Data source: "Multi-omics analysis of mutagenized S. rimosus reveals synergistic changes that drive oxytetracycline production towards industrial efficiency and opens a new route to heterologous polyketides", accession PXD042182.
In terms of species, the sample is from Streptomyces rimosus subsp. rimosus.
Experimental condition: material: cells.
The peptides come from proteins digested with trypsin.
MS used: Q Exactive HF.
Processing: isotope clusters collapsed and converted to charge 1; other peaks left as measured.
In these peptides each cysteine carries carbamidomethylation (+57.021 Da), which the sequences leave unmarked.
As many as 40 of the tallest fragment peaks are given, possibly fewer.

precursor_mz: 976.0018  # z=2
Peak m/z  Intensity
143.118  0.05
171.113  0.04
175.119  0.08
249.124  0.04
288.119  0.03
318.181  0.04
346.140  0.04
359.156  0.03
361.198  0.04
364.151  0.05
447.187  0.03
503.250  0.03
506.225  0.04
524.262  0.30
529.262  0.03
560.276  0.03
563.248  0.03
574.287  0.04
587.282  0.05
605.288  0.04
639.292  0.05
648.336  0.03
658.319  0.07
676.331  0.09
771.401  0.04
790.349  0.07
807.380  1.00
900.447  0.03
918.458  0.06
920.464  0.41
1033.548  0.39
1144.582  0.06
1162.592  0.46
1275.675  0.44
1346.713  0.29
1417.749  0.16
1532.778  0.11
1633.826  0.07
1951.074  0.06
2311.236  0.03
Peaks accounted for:
y1: 175.12
y2: 361.20
y3: 524.26
y4: 639.29
y6: 807.38
y7: 920.46
y8: 1033.55
y9: 1162.59
y10: 1275.68
y11: 1346.71
y12: 1417.75
y13: 1532.78
y14: 1633.83
b2: 171.11
b3: 318.18
b6: 605.29
b7: 676.33
b9: 918.46
y6-NH3: 790.35
y9-H2O: 1144.58
b6-H2O: 587.28
b7-H2O: 658.32
b8-H2O: 771.40
b9-H2O: 900.45
a2: 143.12
a7: 648.34
internal FT: 249.12
internal TDA: 288.12
internal FTD-H2O: 346.14
internal TDAA: 359.16
internal FTD: 364.15
internal PADY: 447.19
Hits:
#1 GIFTDAALELLPADYWR: 99%
Theoretical neutral mass: 1949.9887 Da | Mass error: +0.2 ppm | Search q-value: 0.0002 | Protein's organism: Streptomyces rimosus | Order taken from the database: G1-I2, P12-A13